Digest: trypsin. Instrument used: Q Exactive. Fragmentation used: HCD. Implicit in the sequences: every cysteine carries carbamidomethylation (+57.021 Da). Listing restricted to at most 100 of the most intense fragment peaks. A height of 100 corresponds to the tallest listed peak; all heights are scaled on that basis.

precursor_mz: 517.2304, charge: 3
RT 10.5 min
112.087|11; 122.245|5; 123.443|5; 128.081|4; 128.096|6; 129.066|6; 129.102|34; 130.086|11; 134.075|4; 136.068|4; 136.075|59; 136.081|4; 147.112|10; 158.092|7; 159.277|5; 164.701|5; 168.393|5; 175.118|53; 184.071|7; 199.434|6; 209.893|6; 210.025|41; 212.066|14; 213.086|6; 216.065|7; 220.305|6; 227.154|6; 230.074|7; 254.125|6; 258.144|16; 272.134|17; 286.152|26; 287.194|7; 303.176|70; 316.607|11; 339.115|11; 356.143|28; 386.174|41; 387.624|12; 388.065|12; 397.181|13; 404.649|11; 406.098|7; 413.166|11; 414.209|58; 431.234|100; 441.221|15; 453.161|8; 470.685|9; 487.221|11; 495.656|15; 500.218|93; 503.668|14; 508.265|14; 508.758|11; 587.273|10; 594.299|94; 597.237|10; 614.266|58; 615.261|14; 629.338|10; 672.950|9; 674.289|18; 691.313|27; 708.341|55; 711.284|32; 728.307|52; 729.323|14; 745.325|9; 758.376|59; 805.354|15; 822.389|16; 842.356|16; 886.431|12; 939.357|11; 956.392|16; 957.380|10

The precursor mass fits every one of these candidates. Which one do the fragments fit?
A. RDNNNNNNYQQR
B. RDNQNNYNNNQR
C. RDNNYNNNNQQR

A, that is, RDNNNNNNYQQR. Matched b and y ions stand at 13 for A, 4 for B and 6 for C.

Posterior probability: 99%
Assigned peaks:
112.087,immonium R-NH3
136.075,immonium Y
158.092,y1-NH3
175.118,y1
254.125,b2-H2O
272.134,b2
286.152,y2-NH3
303.176,y2
356.143,b6-NH3++
386.174,b3
413.166,b7-NH3++
414.209,y3-NH3
431.234,y3
500.218,b4
594.299,y4
597.237,b5-NH3
614.266,b5
615.261,b10-H2O++
691.313,y5-NH3
708.341,y5
711.284,b6-NH3
728.307,b6
805.354,y6-NH3
822.389,y6
842.356,b7
939.357,b8-NH3
956.392,b8